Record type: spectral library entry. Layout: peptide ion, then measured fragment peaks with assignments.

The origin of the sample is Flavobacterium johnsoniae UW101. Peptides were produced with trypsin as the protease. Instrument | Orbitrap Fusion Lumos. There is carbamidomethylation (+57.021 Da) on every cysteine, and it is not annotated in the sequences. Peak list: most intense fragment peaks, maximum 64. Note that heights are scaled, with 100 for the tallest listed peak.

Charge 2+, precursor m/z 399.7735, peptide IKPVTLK
86.096 12.70 Imm-L/I
101.070 4.68
110.070 13.04
129.101 100.00 y1-H2O
130.085 4.82 y1-NH3
147.112 12.77 y1
155.092 1.68
158.092 1.37
159.075 1.93
166.060 6.16
169.096 1.41
169.133 6.71
175.118 10.89
176.102 1.31
178.133 2.63
181.107 1.38
185.091 2.84
187.143 10.24
195.087 2.37
197.103 1.14
197.128 9.40
197.164 1.50
215.138 3.18
223.154 3.45
225.097 5.05
225.159 1.62 b2-NH3
234.123 5.93
242.185 3.29 b2
246.180 3.23
251.149 8.01
252.133 3.20
254.149 2.33
260.196 5.83 y2
264.097 1.05
279.185 3.03 y5++
280.164 5.24 PVT-H2O internal
284.159 7.99
287.134 3.31
298.175 18.32 PVT internal
302.170 3.47
320.116 1.35
324.129 3.91
335.170 2.36
338.127 2.06
343.232 2.55 y6++
361.243 16.81 y3
365.252 2.09
367.232 1.52
382.180 2.00
383.264 3.00
393.247 5.18
411.259 4.39 PVTL internal
429.268 1.83
437.211 1.50
460.311 3.67 y4
539.352 3.78 b5
547.342 4.71
557.362 48.73 y5
583.316 2.38
604.354 1.65
685.456 3.15 y6
Conf.: high

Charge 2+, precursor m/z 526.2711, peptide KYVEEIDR
101.106 4.86 a1
104.052 2.11
129.101 69.82
130.085 2.80
136.075 10.28 Imm-Y
147.112 3.69
158.091 2.27 y1-NH3
175.118 26.05 y1
183.148 4.24
201.122 1.82 VE-CO internal
229.117 2.39 VE internal
235.143 4.68 YV-CO internal
247.143 12.10
258.143 2.43
259.091 2.04 EE internal
263.137 2.34 YV internal
273.118 3.27 y2-NH3
274.154 5.34 b2-H2O
275.138 7.88 b2-NH3
276.154 1.78
290.145 2.54 y2
292.164 6.71 b2
298.102 1.70
341.108 2.94
358.159 3.36 VEE internal
363.237 2.20 a3
373.221 4.41 b3-H2O
374.205 1.64 b3-NH3
383.190 1.63
386.201 2.25 y3-NH3
391.232 4.34 b3
392.181 1.74 YVE internal
403.228 9.20 y3
462.254 2.65
476.176 1.67
517.269 1.93 prec-H2O++
517.760 10.77 prec-NH3++
518.237 4.98
521.222 1.90 YVEE internal
532.270 17.43 y4
533.284 6.16
594.297 2.31
623.310 7.10
643.300 3.99 y5-H2O
644.295 1.66
661.257 1.68
661.311 35.89 y5
696.351 2.80
733.394 3.21
743.356 1.45 y6-NH3
753.373 1.48
760.379 100.00 y6
778.414 1.85
810.397 1.71
834.442 3.98
877.422 2.34 b7
889.362 1.47
905.428 1.57 y7-H2O
906.417 2.68 y7-NH3
921.472 3.77
922.461 4.61
923.441 94.92 y7
933.424 6.41
952.584 1.58
Conf.: high

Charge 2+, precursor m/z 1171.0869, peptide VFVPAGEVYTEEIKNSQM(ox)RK
169.096 10.89
219.148 59.52 a2
226.117 12.32 PAG internal
247.143 100.00 b2
286.139 5.26 GEV internal
303.213 5.59 y2
327.165 12.93
347.215 5.48
355.160 54.35 PAGE internal
358.142 4.82
372.090 4.57
426.234 11.64
447.185 5.39
454.228 33.30 PAGEV internal
469.712 5.32
484.262 5.14
533.231 4.67
581.109 4.96
589.292 5.93
617.290 11.55 PAGEVY internal
665.340 7.14 y5
700.363 5.80 b7
715.380 17.40 y6-CH4SO
739.877 5.83
771.341 4.78
779.378 15.45 y6
789.412 8.28
843.474 19.03 y7-CH4SO
873.433 6.22 b16-H2O++
883.446 5.96
890.456 5.67
902.442 8.24
907.475 11.15 y7
914.949 8.07
917.967 5.57
956.556 20.25 y8-CH4SO
957.984 13.44
966.489 47.90 y17-CH4SO++
976.423 7.84
980.160 6.04
990.477 6.51
998.489 25.90 y17++
1016.523 6.01
1020.559 8.15 y8
1041.956 5.58
1048.525 9.50
1085.599 14.05 y9-CH4SO
1149.595 6.51 y9
1214.638 17.36 y10-CH4SO
1315.686 32.01 y11-CH4SO
1351.653 6.89
1379.684 17.02 y11
1445.682 6.61
1478.749 35.72 y12-CH4SO
1542.747 14.86 y12
1577.814 13.02 y13-CH4SO
1578.817 16.08 y13-CH4SO isotope
1706.835 6.42
1707.846 9.08
1763.864 6.00 b16
1764.885 8.88
1804.889 6.67
1931.964 33.18 y17-CH4SO
1995.972 7.12 y17
Conf.: high

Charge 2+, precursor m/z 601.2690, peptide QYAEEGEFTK
120.080 27.03 Imm-F
129.101 25.85 y1-H2O
130.085 17.03 y1-NH3
136.075 26.98 Imm-Y
147.112 36.72 y1
173.091 13.38 AE-CO internal
187.070 10.75 EG internal
201.086 40.31 AE internal
202.086 8.69
207.112 4.11 YA-CO internal
219.112 9.06
221.127 3.38 FT-CO internal
230.149 12.98 y2-H2O
235.107 3.45 YA internal
241.081 5.25 EE-H2O internal
246.123 51.81
247.107 89.65
248.159 48.58 y2
249.122 7.81 FT internal
259.091 8.90 EE internal
264.133 49.85 a2
274.117 29.59 b2-H2O
275.101 22.08 b2-NH3
292.128 12.25 b2
298.102 7.98 EEG-H2O internal
316.113 11.43 EEG internal
318.144 15.09
330.129 5.62 AEE internal
334.139 7.56 GEF internal
345.154 12.34 b3-H2O
346.138 21.83 b3-NH3
363.165 7.65 b3
377.217 6.32 y3-H2O
395.227 48.46 y3
427.145 7.35
435.186 6.48 GEFT internal
474.196 12.30 b4-H2O
475.182 3.60 b4-NH3
498.181 3.33
516.193 4.81
524.269 8.89 y4
528.207 4.18
546.217 5.14
563.280 5.98 y5-H2O
581.290 74.95 y5
583.259 7.44
592.264 70.51 prec-H2O++
603.239 13.29 b5-H2O
660.260 10.61 b6-H2O
692.321 20.83 y6-H2O
710.332 75.49 y6
761.306 8.59
789.301 49.00 b7-H2O
803.354 6.54
821.364 30.27 y7-H2O
839.374 49.66 y7
874.389 6.92
892.399 8.29 y8-H2O
908.375 6.93
910.410 100.00 y8
936.368 21.52 b8-H2O
1019.404 5.51
1037.414 5.57 b9-H2O
1073.473 12.45 y9
Conf.: high